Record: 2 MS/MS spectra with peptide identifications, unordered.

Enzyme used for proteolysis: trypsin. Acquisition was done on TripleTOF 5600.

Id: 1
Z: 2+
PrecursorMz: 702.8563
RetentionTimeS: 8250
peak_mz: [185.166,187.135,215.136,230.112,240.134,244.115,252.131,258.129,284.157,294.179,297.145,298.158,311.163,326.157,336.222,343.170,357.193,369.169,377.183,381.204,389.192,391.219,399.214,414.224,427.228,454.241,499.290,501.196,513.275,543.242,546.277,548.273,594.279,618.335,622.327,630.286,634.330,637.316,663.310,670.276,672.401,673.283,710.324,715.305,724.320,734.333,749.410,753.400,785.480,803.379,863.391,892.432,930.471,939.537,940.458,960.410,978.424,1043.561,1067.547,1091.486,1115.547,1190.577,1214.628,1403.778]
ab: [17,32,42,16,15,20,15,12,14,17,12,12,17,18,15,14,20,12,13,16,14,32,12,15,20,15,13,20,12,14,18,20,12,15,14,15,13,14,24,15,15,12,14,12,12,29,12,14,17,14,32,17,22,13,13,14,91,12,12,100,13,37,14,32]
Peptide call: TLVLDEADEMLR (0.90)
Modifications: none; Formula: C59H101N15O22S; Explained intensity: 27%; Order not shown by the fragments: T1-L2, E6-A7, D8-R12
Peak identities:
215.136 → b2
663.310 → y5
863.391 → y7
960.410 → y8-H2O
978.424 → y8
1091.486 → y9
1190.577 → y10

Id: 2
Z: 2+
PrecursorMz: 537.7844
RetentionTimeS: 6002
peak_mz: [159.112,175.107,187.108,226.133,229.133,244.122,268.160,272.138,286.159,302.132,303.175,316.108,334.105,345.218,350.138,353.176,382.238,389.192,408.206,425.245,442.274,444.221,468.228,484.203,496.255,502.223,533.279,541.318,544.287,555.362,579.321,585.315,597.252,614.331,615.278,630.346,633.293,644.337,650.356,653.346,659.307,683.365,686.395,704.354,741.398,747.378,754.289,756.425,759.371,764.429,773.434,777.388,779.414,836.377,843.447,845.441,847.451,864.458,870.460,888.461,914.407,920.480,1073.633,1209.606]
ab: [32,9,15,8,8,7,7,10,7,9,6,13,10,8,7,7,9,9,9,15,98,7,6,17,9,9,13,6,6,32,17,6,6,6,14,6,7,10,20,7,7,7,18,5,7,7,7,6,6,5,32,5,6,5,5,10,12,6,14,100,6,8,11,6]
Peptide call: SVDSMIPIGR (0.95)
Modifications: none; Formula: C45H79N13O15S; Explained intensity: 50%; Order not shown by the fragments: S1-V2, I8-R10
Peak identities:
159.112 → a2
187.108 → b2
302.132 → b3
334.105 → int DSM
345.218 → y3
425.245 → y4-NH3
442.274 → y4
555.362 → y5
615.278 → b6-H2O
633.293 → b6
686.395 → y6
773.434 → y7
870.460 → y8-H2O
888.461 → y8